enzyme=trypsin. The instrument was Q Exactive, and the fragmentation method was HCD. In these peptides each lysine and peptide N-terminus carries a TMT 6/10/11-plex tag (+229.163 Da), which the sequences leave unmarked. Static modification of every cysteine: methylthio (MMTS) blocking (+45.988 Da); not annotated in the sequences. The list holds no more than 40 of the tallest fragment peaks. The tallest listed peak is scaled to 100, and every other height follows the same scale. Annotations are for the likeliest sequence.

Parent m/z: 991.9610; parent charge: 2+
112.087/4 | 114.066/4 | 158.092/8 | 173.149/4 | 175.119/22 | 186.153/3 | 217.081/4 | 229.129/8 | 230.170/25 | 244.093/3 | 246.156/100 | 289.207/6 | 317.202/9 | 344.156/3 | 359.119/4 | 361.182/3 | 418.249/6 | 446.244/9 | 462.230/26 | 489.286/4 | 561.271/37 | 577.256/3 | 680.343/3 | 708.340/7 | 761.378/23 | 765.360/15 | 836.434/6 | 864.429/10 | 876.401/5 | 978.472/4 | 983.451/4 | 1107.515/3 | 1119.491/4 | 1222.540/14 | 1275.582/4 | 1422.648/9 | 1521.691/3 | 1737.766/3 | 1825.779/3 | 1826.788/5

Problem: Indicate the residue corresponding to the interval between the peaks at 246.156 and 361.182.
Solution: Measured gap 115.026 versus residue mass 115.027: a match to aspartate (D).

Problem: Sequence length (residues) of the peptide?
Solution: Residues: 16.

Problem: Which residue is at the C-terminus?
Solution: The residue is arginine (R).

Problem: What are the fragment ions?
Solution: 112.09 = imm(R-NH3) | 158.09 = y(1)-NH3 | 175.12 = y(1) | 217.08 = internal DT | 229.13 = y(2)-NH3 | 230.17 = whole tag | 244.09 = internal NE | 246.16 = y(2) | 289.21 = a(1) | 317.20 = b(1) | 344.16 = y(3)-NH3 | 359.12 = internal NED | 361.18 = y(3) | 418.25 = a(2) | 446.24 = b(2) | 462.23 = y(4) | 561.27 = b(3) | 577.26 = y(5) | 680.34 = a(4) | 708.34 = b(4) | 761.38 = y(7) | 765.36 = b(5) | 836.43 = a(6) | 864.43 = b(6) | 876.40 = y(8) | 978.47 = b(7) | 983.45 = precursor-NH3++ | 1107.52 = b(8) | 1119.49 = y(10) | 1222.54 = b(9) | 1275.58 = y(12) | 1422.65 = y(13) | 1521.69 = b(12) | 1737.77 = b(14)

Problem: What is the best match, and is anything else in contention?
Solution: SEDFGVNEDLADTDAR - very strong, 99%

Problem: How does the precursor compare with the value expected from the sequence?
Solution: Theoretical m/z 991.9607; mass error +0.3 ppm.

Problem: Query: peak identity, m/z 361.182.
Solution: The m/z 361.182 peak is y(3), meaning the last 3 residues (DAR), charge 1+.